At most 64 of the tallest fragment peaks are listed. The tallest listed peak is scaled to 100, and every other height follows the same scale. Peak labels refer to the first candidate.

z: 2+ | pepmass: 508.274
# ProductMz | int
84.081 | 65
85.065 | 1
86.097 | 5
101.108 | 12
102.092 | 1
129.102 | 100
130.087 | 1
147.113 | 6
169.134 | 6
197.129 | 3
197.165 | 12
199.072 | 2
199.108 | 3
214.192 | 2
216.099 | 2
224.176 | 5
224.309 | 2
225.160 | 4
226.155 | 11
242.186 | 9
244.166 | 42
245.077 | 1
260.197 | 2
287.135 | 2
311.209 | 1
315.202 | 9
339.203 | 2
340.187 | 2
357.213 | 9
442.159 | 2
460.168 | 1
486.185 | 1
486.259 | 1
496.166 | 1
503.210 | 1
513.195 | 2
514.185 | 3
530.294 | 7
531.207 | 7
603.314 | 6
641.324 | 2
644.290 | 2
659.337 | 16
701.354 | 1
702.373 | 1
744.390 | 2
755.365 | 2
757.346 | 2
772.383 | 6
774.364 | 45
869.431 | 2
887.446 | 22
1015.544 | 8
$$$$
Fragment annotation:
147.11	y1
244.17	y2
659.34	y6
774.36	y7
887.45	y8
242.19	b2
357.21	b3
644.29	b6
772.38	b7
869.43	b8
129.10	y1-H2O
130.09	y1-NH3
226.16	y2-H2O
641.32	y6-H2O
224.18	b2-H2O
225.16	b2-NH3
339.20	b3-H2O
340.19	b3-NH3
199.11	b4-NH3^2
755.37	b7-NH3
101.11	a1
214.19	a2
744.39	a7
1015.54	prec
84.08	imm. K-NH3
86.10	imm. L/I
Proposed peptide: KIDGDDKPK [0.75]

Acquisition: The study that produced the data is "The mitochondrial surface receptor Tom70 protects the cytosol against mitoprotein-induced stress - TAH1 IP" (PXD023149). Species of origin: Saccharomyces cerevisiae. Sample conditions: material: cell lysate; extract: GFP-Trap immunoprecipitate. The peptides result from digestion with trypsin. MS/MS acquired on Q Exactive HF. Charge deconvolution was applied to those fragments whose charge was readable.